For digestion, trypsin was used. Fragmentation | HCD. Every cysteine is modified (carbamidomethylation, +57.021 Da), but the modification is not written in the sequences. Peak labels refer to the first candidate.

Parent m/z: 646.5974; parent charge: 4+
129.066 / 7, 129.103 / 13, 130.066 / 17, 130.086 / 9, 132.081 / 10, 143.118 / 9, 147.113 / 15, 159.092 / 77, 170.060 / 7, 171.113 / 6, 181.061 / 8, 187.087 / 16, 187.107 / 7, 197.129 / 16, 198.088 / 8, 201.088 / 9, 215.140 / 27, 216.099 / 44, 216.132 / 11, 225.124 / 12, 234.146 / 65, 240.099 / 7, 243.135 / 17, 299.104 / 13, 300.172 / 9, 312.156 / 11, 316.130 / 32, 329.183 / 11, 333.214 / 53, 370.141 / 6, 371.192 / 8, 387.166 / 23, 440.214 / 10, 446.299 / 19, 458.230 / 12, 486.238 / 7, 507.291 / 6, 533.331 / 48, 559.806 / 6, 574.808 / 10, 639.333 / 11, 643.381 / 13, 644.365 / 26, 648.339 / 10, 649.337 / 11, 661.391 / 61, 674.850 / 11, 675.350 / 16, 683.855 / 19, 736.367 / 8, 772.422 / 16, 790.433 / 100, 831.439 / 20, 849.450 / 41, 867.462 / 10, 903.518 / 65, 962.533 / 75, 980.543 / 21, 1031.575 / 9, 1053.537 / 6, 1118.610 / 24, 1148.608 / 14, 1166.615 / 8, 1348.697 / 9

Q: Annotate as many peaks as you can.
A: y1 +K (147.11) | y2 +S (234.15) | y3 +V (333.21) | y4 +I (446.30) | y5 +S (533.33) | y6 +Q (661.39) | y7 +E (790.43) | y8 +L (903.52) | y9 +Q (1031.58) | y10 +S (1118.61) | y10++ (559.81) | b2 +EL (243.14) | b8 (867.46) | b9 +L (980.54) | b10 +W (1166.62) | b11++ +E (648.34) | b12++ +A (683.86) | y1-H2O (129.10) | y1-NH3 (130.09) | y2-H2O (216.13) | y6-H2O (643.38) | y6-NH3 (644.37) | y7-H2O (772.42) | y9-H2O++ (507.29) | b2-H2O (225.12) | b3-H2O (312.16) | b6-H2O (649.34) | b7-H2O (736.37) | b8-H2O (849.45) | b9-H2O (962.53) | b10-H2O (1148.61) | b10-H2O++ (574.81) | b11-H2O++ (639.33) | b12-H2O (1348.70) | b12-H2O++ (674.85) | a2 (215.14) | AV-CO internal (143.12) | AV internal (171.11) | VS internal (187.11) | SQ-H2O internal (198.09) | EA internal (201.09) | SQ internal (216.10) | LW internal (300.17) | WE internal (316.13) | SQL internal (329.18) | QLE internal (371.19) | WEA internal (387.17) | WEAV internal (486.24) | immonium W (159.09) | b12-H2O++ isotope (675.35)

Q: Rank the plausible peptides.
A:
* ELSSLHSLLWEAVSQLEQSIVSK, secure, 99%

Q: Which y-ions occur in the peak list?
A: y1, y2, y3, y4, y5, y6, y7, y8, y9 and y10.

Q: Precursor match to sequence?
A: Calculation gives m/z 646.5971, hence an error of +0.5 ppm.

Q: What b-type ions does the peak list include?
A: b2, b8, b9, b10, b11 and b12.